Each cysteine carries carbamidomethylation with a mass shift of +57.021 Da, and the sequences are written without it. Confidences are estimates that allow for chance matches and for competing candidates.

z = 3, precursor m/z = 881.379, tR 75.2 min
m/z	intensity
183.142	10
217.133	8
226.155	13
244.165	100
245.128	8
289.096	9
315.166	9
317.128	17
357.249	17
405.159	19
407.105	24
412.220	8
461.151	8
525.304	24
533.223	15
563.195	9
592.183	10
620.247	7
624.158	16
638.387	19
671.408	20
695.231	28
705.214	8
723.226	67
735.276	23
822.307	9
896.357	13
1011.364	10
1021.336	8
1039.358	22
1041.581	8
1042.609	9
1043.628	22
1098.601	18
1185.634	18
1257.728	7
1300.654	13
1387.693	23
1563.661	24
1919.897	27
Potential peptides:
* CMDCGVPFCQSDSGCPISNIIPK (confidence 99%)
Chemical formula: C108H172N30O37S5; Calculated mass: 2641.1103 Da; Intensity explained: 76%; Taxon: Sordaria macrospora; Observed mass: 2641.115 Da; Order taken from the database: C1-D3, C4-G5, P7-Q10, C15-I17, S18-I20, P22-K23
Annotated peaks:
  244.165 y2
  357.249 y3
  671.408 y6
  1041.581 y9
  1098.601 y10
  1185.634 y11
  1300.654 y12
  1387.693 y13
  1919.897 y17
  407.105 b3
  624.158 b5
  723.226 b6
  226.155 y2-H2O
  705.214 b6-H2O
  695.231 a6
  217.133 PF-CO internal
  245.128 PF internal
  289.096 CQ internal
  315.166 ISN internal
  317.128 CGV internal
  405.159 PFC internal
  412.220 PISN internal
  525.304 PISNI internal
  620.247 PFCQS internal
  638.387 PISNII internal
  735.276 PFCQSD internal

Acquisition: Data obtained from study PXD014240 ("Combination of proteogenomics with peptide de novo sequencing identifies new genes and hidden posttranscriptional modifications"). The sample was sourced from Sordaria macrospora. Recorded for this sample: strain: R19027 (wild type); genotype: wild type; genome: PRJNA391581; material: mycelium; time: 7 days; medium: BMM liquid medium; method: trypsin digestion, pH 8. Digestion of the proteins employed trypsin.